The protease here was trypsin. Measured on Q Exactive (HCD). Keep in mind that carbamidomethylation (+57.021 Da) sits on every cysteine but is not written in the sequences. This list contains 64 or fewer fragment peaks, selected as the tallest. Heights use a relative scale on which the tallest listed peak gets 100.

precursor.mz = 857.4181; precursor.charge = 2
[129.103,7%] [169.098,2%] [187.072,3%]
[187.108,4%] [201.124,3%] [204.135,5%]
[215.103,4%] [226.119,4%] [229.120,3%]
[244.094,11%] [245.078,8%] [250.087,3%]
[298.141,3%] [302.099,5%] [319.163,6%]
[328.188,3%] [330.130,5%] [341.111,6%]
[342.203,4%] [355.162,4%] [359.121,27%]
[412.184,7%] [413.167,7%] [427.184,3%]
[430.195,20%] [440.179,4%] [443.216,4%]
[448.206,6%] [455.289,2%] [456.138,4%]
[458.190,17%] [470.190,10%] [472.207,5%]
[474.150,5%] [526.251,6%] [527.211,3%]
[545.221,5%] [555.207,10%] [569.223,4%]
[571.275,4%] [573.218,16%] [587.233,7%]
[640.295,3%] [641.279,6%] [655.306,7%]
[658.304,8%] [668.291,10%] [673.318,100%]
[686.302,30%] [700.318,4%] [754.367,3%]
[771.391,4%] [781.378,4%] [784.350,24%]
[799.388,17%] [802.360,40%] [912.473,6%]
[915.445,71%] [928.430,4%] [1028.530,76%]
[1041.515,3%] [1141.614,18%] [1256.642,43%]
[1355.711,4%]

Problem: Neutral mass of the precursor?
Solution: Taking the proton mass 1.00728 off the m/z and then multiplying by 2 gives 1712.822 Da.

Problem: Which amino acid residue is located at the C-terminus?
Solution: K (lysine).

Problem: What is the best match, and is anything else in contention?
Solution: GGEDVDIIIEPQEDGK (near certain, 99%)

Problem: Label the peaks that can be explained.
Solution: y2 (204.135) | y3 (319.163) | y4 (448.206) | y6 (673.318) | y7 (802.360) | y8 (915.445) | y9 (1028.530) | y10 (1141.614) | y11 (1256.642) | y12 (1355.711) | b3 (244.094) | b4 (359.121) | b5 (458.190) | b6 (573.218) | b7 (686.302) | b8 (799.388) | b9 (912.473) | b10 (1041.515) | y1-H2O (129.103) | y2-NH3 (187.108) | y4-H2O (430.195) | y6-H2O (655.306) | y7-H2O (784.350) | b4-H2O (341.111) | b5-H2O (440.179) | b6-H2O (555.207) | b7-H2O (668.291) | b8-H2O (781.378) | a6 (545.221) | a7 (658.304) | a8 (771.391) | int(GE) (187.072) | int(DI-CO) (201.124) | int(DV) (215.103) | int(PQ) (226.119) | int(DI) (229.120) | int(ED) (245.078) | int(GED) (302.099) | int(VDI) (328.188) | int(DVD) (330.130) | int(DII) (342.203) | int(EPQ) (355.162) | int(DVDI) (443.216) | int(DIII) (455.289) | int(PQED) (470.190) | int(PQEDG) (527.211)

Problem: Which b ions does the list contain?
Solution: b3, b4, b5, b6, b7, b8, b9 and b10.